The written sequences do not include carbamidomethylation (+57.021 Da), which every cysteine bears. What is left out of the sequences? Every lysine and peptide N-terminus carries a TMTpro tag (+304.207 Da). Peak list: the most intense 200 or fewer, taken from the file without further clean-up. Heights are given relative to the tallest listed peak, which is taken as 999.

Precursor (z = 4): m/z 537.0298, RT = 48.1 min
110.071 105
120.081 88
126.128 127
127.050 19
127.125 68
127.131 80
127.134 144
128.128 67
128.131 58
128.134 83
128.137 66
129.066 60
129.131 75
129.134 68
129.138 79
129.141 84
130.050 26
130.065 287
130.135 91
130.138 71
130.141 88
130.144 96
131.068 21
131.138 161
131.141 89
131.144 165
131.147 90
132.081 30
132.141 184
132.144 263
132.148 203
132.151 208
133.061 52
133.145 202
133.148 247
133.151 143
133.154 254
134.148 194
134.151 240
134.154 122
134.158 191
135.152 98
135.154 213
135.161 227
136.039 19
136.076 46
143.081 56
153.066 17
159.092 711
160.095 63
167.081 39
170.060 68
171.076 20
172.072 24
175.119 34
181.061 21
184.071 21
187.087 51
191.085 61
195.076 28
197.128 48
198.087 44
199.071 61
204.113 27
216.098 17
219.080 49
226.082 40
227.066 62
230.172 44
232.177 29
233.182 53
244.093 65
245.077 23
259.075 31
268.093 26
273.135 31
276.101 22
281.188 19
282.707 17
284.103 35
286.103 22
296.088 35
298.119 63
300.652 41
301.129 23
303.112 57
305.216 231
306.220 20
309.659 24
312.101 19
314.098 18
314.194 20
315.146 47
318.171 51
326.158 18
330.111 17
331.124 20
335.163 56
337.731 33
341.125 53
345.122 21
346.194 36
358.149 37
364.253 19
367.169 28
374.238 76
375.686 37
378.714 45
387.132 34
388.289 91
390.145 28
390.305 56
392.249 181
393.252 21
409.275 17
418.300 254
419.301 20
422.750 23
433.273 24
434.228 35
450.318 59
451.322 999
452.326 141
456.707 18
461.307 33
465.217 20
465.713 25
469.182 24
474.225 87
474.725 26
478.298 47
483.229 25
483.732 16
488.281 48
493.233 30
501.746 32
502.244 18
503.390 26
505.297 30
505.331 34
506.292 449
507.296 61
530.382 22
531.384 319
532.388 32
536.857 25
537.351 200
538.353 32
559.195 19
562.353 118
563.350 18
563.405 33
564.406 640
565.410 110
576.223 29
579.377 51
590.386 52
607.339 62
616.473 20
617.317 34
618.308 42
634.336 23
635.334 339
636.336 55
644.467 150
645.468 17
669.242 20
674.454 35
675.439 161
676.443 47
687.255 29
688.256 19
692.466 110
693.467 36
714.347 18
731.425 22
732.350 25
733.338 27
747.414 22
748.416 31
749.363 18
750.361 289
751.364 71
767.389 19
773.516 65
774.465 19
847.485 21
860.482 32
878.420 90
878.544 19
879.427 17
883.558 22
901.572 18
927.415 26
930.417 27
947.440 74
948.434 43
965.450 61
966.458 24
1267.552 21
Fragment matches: 451.32 is y(1) +K, 564.41 is y(2) +I, 282.71 is y(2)^2+, 692.47 is y(3) +Q, 878.54 is y(4) +W, 392.25 is b(1) +S, 506.29 is b(2) +N, 635.33 is b(3) +E, 750.36 is b(4) +D, 878.42 is b(5) +Q, 965.45 is b(6) +S, 1267.55 is b(9) +MGN, 674.45 is y(3)-H2O, 675.44 is y(3)-NH3, 488.28 is b(2)-H2O, 617.32 is b(3)-H2O, 618.31 is b(3)-NH3, 732.35 is b(4)-H2O, 733.34 is b(4)-NH3, 947.44 is b(6)-H2O, 364.25 is a(1), 478.30 is a(2), 607.34 is a(3), 172.07 is internal GN, 191.09 is internal SM-CO, 198.09 is internal QS-H2O, 216.10 is internal QS, 219.08 is internal SM, 226.08 is internal NE-H2O, 227.07 is internal ED-H2O, 244.09 is internal NE, 245.08 is internal ED, 273.14 is internal NW-CO, 276.10 is internal SMG, 301.13 is internal NW, 303.11 is internal MGN, 315.15 is internal WQ, 331.12 is internal DQS, 390.15 is internal SMGN, 159.09 is W immonium, 305.22 is tag ion, 126.13 is reporter, 127.13 is reporter, 127.13 is reporter, 127.13 is reporter, 128.13 is reporter, 128.13 is reporter, 128.13 is reporter, 128.14 is reporter, 129.13 is reporter, 129.13 is reporter, 129.14 is reporter, 129.14 is reporter, 130.14 is reporter, 130.14 is reporter, 130.14 is reporter, 130.14 is reporter, 131.14 is reporter, 131.14 is reporter, 131.14 is reporter, 131.15 is reporter, 132.14 is reporter, 132.14 is reporter, 132.15 is reporter, 132.15 is reporter, 133.15 is reporter, 133.15 is reporter, 133.15 is reporter, 133.15 is reporter, 134.15 is reporter, 134.15 is reporter, 134.15 is reporter, 134.16 is reporter, 135.15 is reporter, 135.15 is reporter, 135.16 is reporter, 160.10 is W immonium 13C, 306.22 is tag ion 13C, 393.25 is b(1) 13C, 452.33 is y(1) 13C, 507.30 is b(2) 13C, 565.41 is y(2) 13C, 636.34 is b(3) 13C, 676.44 is y(3)-NH3 13C, 693.47 is y(3) 13C, 751.36 is b(4) 13C, 879.43 is b(5) 13C, 966.46 is b(6) 13C
Possible peptides:
1) SNEDQSMGNWQIK (confidence 0.99)
Chemical formula: C79[13C]14H147N21[15N]4O30S
Monoisotopic mass: 2144.0817 Da
From protein: Prelamin-A/C (LMNA, P02545)
Residues: 458-470
Species: Homo sapiens
Measured neutral mass: 2144.090 Da

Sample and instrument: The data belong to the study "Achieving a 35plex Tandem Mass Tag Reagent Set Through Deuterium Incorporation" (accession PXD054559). The sample was taken from Homo sapiens. Recorded for this sample: material: cells. Proteins were proteolysed with trypsin. Precursors were fragmented using HCD.